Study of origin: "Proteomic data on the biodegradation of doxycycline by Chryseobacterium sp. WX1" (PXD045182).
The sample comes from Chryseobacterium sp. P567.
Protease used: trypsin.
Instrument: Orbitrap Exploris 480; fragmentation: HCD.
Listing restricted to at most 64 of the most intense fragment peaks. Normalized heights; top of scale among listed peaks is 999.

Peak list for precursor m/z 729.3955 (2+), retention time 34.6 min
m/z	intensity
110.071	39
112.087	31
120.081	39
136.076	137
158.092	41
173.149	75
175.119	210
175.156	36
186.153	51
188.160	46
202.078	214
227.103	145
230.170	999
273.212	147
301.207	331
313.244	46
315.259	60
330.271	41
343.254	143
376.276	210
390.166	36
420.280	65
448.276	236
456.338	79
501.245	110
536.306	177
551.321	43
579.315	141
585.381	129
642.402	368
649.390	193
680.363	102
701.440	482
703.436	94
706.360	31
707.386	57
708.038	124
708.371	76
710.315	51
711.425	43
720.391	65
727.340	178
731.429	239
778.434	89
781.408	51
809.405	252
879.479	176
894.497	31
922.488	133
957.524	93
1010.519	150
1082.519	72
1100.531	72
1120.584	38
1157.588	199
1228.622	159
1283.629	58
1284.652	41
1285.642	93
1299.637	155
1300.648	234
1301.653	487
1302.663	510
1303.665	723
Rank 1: [+229.1629]-AFMTELC[+57.0215]K[+229.1629] (prob. 99%)
PTMs: a TMT 6/10/11-plex tag on the N-terminus, carbamidomethylation on C7 and a TMT 6/10/11-plex tag on K8 | Formula: C59[13C]8H110N12[15N]2O17S2 | Calculated mass: 1456.7824 Da | Precursor error: -4.1 ppm | Bond coverage: 7 of 7 | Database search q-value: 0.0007 | Neutral mass: 1456.776 Da | Order not shown by the fragments: none
Explained peaks: tag ion 230.17, b1 301.21, b5 809.41, b2 448.28, y1 376.28, y7 1157.59, y3 649.39, y2 536.31, y5 879.48, y6 1010.52, a1 273.21, b3 579.32, b6 922.49, b4 680.36, y4 778.43, b7 1082.52, prec-H2O++ 720.39, a2 420.28, a5 781.41, a3 551.32, immonium F 120.08, a6 894.50